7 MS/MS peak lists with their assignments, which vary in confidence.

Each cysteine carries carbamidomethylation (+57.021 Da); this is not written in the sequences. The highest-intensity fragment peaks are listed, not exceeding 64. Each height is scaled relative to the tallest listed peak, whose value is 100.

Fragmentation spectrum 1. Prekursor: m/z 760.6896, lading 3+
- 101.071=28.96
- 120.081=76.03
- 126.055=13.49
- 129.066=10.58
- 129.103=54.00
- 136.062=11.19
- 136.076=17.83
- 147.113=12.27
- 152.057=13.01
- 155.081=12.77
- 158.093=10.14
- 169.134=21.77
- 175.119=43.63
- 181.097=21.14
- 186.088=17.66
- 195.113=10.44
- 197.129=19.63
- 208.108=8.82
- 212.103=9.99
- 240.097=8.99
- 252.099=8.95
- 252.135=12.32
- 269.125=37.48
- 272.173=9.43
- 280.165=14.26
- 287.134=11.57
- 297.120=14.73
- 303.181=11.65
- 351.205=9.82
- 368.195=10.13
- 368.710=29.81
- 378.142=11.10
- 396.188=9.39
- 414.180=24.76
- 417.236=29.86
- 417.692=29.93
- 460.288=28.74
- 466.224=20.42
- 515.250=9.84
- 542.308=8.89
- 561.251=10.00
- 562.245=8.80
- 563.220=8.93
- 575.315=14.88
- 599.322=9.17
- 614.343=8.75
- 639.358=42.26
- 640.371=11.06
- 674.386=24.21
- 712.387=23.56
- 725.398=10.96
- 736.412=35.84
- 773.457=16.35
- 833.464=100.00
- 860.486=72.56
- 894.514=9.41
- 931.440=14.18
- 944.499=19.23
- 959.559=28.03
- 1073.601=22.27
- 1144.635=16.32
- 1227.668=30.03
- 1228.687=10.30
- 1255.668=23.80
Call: SSTGQTPMGQFVQPPPS[+79.9663]AGGLR, fairly confident
PTMs: phosphorylation on S17
Molecular formula: C94H151N28O34PS
Bond coverage: 3 of 21
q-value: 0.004
Order not shown by the fragments: S1-T6, P7-Q13, P14-L21
Matched peaks: immonium Q at 101.071, immonium F at 120.081, y1-NH3 at 158.093, y1 at 175.119, internal-AGG at 186.088, internal-TGQ-H2O at 269.125, internal-TGQ at 287.134, y8-H3PO4^2 at 368.710, internal-PMGQ at 414.180, y9-H3PO4^2 at 417.236, y9^2 at 466.224, y6-H3PO4 at 542.308, internal-PMGQF at 561.251, b6 at 562.245, internal-PS[+79.9663]AGGL at 563.220, y7-H3PO4 at 639.358, y8-H3PO4 at 736.412, y9-H3PO4 at 833.464, y9 at 931.440

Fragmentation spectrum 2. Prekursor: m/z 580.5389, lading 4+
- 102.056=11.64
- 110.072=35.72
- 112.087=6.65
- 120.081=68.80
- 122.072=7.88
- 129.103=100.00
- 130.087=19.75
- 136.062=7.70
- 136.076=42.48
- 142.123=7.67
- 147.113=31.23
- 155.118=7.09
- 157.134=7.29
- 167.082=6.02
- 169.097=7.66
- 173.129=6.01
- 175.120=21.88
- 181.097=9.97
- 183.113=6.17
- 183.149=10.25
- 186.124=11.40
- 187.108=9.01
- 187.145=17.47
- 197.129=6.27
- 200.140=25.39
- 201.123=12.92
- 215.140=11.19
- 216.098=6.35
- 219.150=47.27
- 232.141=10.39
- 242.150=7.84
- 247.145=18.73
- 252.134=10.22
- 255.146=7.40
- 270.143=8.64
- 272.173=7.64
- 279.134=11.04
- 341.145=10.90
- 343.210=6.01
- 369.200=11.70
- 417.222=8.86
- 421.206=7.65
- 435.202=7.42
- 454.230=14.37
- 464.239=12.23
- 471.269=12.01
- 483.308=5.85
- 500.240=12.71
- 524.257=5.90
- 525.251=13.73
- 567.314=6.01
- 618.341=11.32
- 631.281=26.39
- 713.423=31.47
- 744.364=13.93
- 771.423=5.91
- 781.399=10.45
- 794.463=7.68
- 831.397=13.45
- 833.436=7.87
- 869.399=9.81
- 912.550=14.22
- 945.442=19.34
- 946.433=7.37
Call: RTHS[+79.9663]PPIPTAIASEYFQAPR, leaning / RT[+79.9663]HSPPIPTAIASEYFQAPR, doubtful
Matched peaks, taking the likeliest candidate: immonium E at 102.056, immonium H at 110.072, immonium R-NH3 at 112.087, immonium F at 120.081, immonium Y at 136.076, y1 at 175.120, y2-NH3 at 255.146, y2 at 272.173, y3 at 343.210, b7^2 at 435.202, b4-H3PO4 at 464.239, y4 at 471.269, b9-H2O^2 at 525.251, y5 at 618.341, b7-H3PO4 at 771.423, y6 at 781.399, b7 at 869.399

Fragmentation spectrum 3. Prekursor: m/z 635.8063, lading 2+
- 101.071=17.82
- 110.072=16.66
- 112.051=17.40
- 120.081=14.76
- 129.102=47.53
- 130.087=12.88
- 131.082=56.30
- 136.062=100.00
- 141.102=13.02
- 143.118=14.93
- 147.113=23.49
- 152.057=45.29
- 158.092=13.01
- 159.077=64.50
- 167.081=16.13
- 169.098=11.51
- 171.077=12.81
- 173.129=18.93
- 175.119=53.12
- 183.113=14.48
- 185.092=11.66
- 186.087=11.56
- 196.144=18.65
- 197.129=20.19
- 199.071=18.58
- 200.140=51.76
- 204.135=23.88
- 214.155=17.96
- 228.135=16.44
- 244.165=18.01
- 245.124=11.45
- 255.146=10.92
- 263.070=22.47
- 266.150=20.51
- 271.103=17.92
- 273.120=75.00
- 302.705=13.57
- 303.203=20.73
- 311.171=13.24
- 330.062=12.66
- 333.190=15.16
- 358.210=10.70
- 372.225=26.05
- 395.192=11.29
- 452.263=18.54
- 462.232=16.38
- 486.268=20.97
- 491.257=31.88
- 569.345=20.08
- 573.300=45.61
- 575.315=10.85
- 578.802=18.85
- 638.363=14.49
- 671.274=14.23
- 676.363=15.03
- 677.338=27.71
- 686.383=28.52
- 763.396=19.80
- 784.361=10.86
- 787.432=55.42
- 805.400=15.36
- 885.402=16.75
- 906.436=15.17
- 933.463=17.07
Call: SANITISNS[+79.9663]VGK, confident
PTMs: phosphorylation on S9
Molecular formula: C49H88N15O22P
Bond coverage: 8 of 11
Order not shown by the fragments: S1-A2, S7-S9
Matched peaks: y1-H2O at 129.102, y1-NH3 at 130.087, a2 at 131.082, y1 at 147.113, b2 at 159.077, y2 at 204.135, a3 at 245.124, b3 at 273.120, y3 at 303.203, y4-H3PO4 at 372.225, y5-H3PO4 at 486.268, y6-H3PO4 at 573.300, y6 at 671.274, y7-H3PO4 at 686.383, y7 at 784.361, y8-H3PO4 at 787.432, y8 at 885.402

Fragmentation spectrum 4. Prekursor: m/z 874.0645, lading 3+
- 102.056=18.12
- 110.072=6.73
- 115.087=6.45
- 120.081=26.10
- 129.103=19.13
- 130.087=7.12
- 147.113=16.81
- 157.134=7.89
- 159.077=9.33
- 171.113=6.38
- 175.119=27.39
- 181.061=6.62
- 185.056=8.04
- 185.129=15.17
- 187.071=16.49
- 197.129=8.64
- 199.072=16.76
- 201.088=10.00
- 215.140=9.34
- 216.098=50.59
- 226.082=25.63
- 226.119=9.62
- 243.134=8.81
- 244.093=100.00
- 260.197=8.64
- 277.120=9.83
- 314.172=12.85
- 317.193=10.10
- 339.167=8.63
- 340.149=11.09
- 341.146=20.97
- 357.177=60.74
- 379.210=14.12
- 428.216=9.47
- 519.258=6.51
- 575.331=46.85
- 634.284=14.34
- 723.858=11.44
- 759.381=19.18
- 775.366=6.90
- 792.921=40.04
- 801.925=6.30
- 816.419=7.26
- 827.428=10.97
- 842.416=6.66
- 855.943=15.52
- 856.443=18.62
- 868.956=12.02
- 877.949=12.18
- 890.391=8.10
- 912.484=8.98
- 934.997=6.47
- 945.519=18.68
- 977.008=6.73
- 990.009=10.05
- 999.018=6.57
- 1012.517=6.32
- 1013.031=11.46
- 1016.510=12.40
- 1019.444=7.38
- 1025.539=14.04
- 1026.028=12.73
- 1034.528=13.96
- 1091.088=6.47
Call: NELAELTS[+79.9663]PTLTRPGSMS[+79.9663]PVGFR, tentative / NELAELTS[+79.9663]PTLTRPGS[+79.9663]MSPVGFR, doubtful / NELAELTS[+79.9663]PT[+79.9663]LTRPGSMSPVGFR, doubtful / NELAELT[+79.9663]S[+79.9663]PTLTRPGSMSPVGFR, doubtful
Matched peaks, taking the likeliest candidate: immonium E at 102.056, immonium F at 120.081, internal-LA-CO at 157.134, y1 at 175.119, internal-LA at 185.129, internal-PV at 197.129, internal-AE at 201.088, internal-LT at 215.140, a2 at 216.098, b2-H2O at 226.082, internal-EL at 243.134, b2 at 244.093, internal-ELA at 314.172, b3-H2O at 339.167, b3-NH3 at 340.149, b3 at 357.177, y3 at 379.210, b4 at 428.216, y5 at 575.331, y15-H3PO4^2 at 792.921

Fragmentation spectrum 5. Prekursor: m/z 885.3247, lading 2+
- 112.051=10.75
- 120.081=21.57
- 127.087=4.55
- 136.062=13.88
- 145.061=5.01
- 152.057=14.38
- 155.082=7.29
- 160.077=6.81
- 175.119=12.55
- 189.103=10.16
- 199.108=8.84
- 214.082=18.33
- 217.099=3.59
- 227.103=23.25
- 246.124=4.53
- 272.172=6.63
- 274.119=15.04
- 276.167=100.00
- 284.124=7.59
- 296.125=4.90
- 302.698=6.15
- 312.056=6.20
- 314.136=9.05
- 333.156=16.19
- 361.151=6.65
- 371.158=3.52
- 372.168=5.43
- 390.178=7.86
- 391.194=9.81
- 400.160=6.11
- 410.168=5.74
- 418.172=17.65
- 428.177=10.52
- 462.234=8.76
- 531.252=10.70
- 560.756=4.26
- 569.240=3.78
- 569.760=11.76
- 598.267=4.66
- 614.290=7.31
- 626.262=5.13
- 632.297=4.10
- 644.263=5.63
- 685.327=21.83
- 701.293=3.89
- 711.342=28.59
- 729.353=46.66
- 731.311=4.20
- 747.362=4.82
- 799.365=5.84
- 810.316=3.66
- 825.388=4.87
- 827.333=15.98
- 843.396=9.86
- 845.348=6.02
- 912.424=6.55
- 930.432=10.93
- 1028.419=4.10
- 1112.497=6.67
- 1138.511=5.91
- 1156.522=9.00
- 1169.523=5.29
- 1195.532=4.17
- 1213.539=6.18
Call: SGS[+79.9663]FGPESNPTS[+79.9663]ADTR, leaning / S[+79.9663]GSFGPESNPTS[+79.9663]ADTR, doubtful / SGS[+79.9663]FGPESNPT[+79.9663]SADTR, doubtful
Matched peaks, taking the likeliest candidate: immonium F at 120.081, internal-GP-CO at 127.087, b2 at 145.061, internal-GP at 155.082, y1 at 175.119, internal-PT at 199.108, b3-H3PO4 at 214.082, internal-PE at 227.103, y2 at 276.167, internal-GPE at 284.124, internal-PES-H2O at 296.125, b3 at 312.056, internal-PES at 314.136, b4-H3PO4 at 361.151, internal-GPES at 371.158, y3 at 391.194, b5-H3PO4 at 418.172, internal-PESN at 428.177, y4 at 462.234, y5-H3PO4 at 531.252, y6-H3PO4 at 632.297, b7-H3PO4 at 644.263, y7-H3PO4 at 729.353, y7 at 827.333, y8-H3PO4 at 843.396, b9-H3PO4 at 845.348, y9-H3PO4 at 930.432, y9 at 1028.419, y11-H3PO4 at 1156.522, y12-H3PO4 at 1213.539

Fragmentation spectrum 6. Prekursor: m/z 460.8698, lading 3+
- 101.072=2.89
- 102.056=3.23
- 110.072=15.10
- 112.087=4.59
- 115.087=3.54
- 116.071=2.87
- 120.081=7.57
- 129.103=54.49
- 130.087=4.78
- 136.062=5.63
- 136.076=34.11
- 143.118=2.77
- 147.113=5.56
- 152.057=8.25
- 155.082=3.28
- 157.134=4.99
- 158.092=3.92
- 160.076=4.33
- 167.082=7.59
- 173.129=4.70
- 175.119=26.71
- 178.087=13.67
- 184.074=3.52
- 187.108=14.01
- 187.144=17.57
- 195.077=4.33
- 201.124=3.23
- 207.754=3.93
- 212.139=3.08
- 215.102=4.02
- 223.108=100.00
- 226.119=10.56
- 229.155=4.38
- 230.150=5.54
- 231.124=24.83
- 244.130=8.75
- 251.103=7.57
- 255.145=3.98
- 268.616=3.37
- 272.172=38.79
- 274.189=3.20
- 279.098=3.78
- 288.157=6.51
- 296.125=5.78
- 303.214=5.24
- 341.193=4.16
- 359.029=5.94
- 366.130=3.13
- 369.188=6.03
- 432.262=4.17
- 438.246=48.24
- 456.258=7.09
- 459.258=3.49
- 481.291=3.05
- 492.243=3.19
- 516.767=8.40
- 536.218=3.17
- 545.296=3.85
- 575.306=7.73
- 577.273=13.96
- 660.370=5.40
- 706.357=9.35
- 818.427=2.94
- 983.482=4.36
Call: SYDVDKHPS[+79.9663]PR, confident
PTMs: phosphorylation on S9
Molecular formula: C56H86N17O22P
Bond coverage: 5 of 10
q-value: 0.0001
Order not shown by the fragments: S1-Y2, V4-H7, P8-S9
Matched peaks: immonium H at 110.072, immonium R-NH3 at 112.087, immonium Y at 136.076, y1-NH3 at 158.092, y1 at 175.119, internal-DV-CO at 187.108, internal-DV at 215.102, a2 at 223.108, internal-DK at 244.130, b2 at 251.103, y2-NH3 at 255.145, y4^2 at 268.616, y2 at 272.172, internal-YD at 279.098, y5-H3PO4^2 at 288.157, y3-H3PO4 at 341.193, b3 at 366.130, y4-H3PO4 at 438.246, y9-H3PO4^2 at 516.767, y4 at 536.218, y5-H3PO4 at 575.306, y7-H3PO4 at 818.427

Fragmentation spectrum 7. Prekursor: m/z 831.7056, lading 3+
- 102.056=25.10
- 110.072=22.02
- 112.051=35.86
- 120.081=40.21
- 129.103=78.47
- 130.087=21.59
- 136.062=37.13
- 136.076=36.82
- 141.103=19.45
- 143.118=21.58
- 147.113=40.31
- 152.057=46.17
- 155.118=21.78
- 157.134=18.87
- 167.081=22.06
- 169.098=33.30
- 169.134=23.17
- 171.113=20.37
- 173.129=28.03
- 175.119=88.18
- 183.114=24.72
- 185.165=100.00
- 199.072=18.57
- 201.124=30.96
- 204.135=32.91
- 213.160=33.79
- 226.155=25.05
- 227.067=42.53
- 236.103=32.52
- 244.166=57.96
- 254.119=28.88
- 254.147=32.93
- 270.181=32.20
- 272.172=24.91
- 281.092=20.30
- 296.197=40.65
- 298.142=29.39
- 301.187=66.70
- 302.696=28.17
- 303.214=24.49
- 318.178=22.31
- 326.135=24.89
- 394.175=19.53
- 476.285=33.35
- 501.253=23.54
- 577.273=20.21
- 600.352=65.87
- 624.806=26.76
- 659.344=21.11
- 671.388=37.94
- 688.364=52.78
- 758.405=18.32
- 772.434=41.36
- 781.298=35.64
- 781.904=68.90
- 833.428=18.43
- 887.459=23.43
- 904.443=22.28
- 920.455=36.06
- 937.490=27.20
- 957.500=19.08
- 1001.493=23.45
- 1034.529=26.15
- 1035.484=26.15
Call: KPS[+79.9663]IAPS[+79.9663]TTSTNLDMTPDSLTR, doubtful / KPS[+79.9663]IAPSTTS[+79.9663]TNLDMTPDSLTR, doubtful / KPS[+79.9663]IAPSTTST[+79.9663]NLDMTPDSLTR, doubtful / KPS[+79.9663]IAPSTT[+79.9663]STNLDMTPDSLTR, doubtful
Matched peaks, taking the likeliest candidate: y1 at 175.119, b2 at 226.155, y4 at 476.285, b5 at 577.273, y6 at 688.364, y8 at 920.455, y9 at 1035.484

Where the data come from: Organism: Neurospora crassa. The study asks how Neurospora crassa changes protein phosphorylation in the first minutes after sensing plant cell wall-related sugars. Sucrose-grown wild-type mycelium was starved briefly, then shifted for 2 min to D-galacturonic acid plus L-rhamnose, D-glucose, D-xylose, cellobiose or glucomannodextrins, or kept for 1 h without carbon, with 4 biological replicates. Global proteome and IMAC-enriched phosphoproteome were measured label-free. The protein sample was treated with trypsin for digestion. Instrument: Q Exactive.